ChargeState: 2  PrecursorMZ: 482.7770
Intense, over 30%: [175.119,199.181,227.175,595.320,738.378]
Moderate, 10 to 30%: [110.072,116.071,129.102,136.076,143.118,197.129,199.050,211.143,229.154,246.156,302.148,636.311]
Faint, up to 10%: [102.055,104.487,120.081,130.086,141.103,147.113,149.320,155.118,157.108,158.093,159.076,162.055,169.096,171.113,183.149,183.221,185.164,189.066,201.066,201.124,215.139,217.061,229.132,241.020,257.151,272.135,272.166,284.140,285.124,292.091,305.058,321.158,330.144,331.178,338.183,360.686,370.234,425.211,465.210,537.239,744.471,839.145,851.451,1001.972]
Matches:
1. LIE[+14.0157]IGSYR: fairly high
Formula: C44H73N11O13; Mass error: +0.5 ppm; Explained intensity: 57%; Bond coverage: 5 of 7; Source protein: Small ribosomal subunit protein uS13 (rpsM, P20282); Measured neutral mass: 963.539 Da
Interpreted peaks:
y1: 175.119
y2: 338.183
y3: 425.211
y5: 595.320
y6: 738.378
b2: 227.175
b3: 370.234
y1-H2O: 157.108
y1-NH3: 158.093
y2-NH3: 321.158
y4-NH3: 465.210
y6-H2O^2+: 360.686
a2: 199.181
internal IG-CO: 143.118
internal IG: 171.113
internal IE[+14.0157]-CO: 229.154
internal IE[+14.0157]: 257.151
immonium Y: 136.076

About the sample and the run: Material from Bacillus subtilis subsp. subtilis str. 168 was analysed. Proteins were proteolysed with trypsin. MS instrument: Q Exactive.